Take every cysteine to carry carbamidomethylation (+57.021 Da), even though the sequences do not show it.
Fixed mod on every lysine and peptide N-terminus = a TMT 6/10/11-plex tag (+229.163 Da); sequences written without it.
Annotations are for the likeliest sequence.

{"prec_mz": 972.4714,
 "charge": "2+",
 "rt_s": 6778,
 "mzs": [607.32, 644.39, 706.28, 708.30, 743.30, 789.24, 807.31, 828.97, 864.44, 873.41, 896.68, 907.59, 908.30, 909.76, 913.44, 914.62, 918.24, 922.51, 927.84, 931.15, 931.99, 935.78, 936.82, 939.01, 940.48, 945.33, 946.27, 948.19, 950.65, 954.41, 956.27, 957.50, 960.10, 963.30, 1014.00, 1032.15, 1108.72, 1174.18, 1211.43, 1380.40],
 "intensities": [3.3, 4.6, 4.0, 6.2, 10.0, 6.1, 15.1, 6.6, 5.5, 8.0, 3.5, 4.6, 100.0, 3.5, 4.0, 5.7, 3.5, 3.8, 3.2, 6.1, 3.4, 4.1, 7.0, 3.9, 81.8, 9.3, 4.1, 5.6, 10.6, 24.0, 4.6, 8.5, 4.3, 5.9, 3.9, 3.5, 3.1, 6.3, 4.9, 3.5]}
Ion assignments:
ion	m/z
b6	873.41
b7-NH3	913.44
Candidate: LEVSTNGEDWM(ox)VYR
Certainty: low
Competing matches: none in contention
Precursor neutral mass: 1942.928 Da

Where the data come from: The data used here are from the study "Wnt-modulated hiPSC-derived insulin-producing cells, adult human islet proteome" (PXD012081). The sample comes from Homo sapiens. Experimental condition: run type: fraction series; material: hiPSC-derived pancreatic endocrine cells and adult pancreatic islets (mixed in TMT pool); extract: basic pH reversed-phase peptide fraction. Enzyme: trypsin. Instrument and fragmentation method: Orbitrap Fusion, CID. Fragment tolerance: 0.5 m/z.